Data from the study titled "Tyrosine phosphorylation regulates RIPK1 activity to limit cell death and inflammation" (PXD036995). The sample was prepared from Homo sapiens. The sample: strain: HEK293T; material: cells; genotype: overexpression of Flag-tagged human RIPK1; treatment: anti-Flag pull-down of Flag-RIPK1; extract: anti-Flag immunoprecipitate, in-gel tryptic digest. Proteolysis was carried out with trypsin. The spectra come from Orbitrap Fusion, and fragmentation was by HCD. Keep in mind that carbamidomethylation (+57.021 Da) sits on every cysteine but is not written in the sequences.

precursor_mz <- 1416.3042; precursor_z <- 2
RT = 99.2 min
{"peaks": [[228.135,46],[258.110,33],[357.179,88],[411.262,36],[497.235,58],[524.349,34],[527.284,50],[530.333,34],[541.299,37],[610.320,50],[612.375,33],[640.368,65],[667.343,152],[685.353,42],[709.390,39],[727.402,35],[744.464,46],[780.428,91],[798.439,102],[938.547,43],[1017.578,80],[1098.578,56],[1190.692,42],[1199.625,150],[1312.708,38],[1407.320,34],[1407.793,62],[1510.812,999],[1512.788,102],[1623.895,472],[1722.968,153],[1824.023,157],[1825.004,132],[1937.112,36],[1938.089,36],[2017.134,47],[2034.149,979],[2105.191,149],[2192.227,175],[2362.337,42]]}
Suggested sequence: VQELGLSAPLTVLPTITCGHTIEILR (confident)
Modified residues: only the fixed ones
Molecular formula: C126H215N33O38S
Theoretical neutral mass: 2830.5627 Da
Precursor mass error: +11.0 ppm
Explained intensity: 87%
Bonds covered: 18 of 25
Source protein: Cystathionine beta-synthase (CBS, P35520)
Location: 414-439
Species: Homo sapiens
Residues whose order the peaks leave open: V1-Q2, P14-T15, G19-H20, T21-I22, E23-R26
Peaks accounted for: 530.33 y4 | 744.46 y6 | 938.55 y8 | 1098.58 y9 | 1199.63 y10 | 1312.71 y11 | 1510.81 y13 | 1623.90 y14 | 1722.97 y15 | 1824.02 y16 | 1937.11 y17 | 2034.15 y18 | 1017.58 y18++ | 2105.19 y19 | 2192.23 y20 | 2362.34 y22 | 228.14 b2 | 357.18 b3 | 527.28 b5 | 640.37 b6 | 727.40 b7 | 798.44 b8 | 2017.13 y18-NH3 | 709.39 b7-H2O | 780.43 b8-H2O | 1190.69 b12-H2O | 612.38 a6 | 1407.79 precursor-NH3++ | 258.11 int. QE | 411.26 int. PLTV | 524.35 int. PLTVL